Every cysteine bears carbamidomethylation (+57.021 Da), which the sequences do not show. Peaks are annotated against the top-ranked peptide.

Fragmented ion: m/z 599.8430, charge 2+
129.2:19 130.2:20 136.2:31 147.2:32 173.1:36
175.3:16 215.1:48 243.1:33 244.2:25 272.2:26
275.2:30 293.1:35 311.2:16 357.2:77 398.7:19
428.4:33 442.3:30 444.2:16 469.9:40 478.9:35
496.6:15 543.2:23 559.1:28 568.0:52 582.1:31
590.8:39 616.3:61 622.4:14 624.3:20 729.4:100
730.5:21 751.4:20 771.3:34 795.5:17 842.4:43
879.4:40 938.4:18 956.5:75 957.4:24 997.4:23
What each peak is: 175.3: y1 +R, 272.2: y2 +P, 616.3: y5 +SEK, 729.4: y6 +L, 842.4: y7 +I, 956.5: y8 +N, 478.9: y8++, 543.2: y9++ +E, 243.1: b2 +IE, 357.2: b3 +N, 215.1: a2, 442.3: a4, 590.8: p-H2O++, 730.5: y6 isotope, 957.4: y8 isotope
Call: IENILSEKPR
Estimated probability: 99%
Mods: none; Elemental formula: C52H91N15O17; Mass error: -0.2 ppm; Matched intensity: 49%; Cleavages seen: 7 of 9; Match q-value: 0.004; Observed mass: 1197.671 Da

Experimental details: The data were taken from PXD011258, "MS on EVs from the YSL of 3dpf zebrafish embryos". Sample organism: Danio rerio. The sample: material: extracellular vesicles. Proteolytic enzyme: trypsin. Spectra from LTQ Orbitrap, fragmentation method HCD. Expect fragment mass errors of up to 0.5 m/z.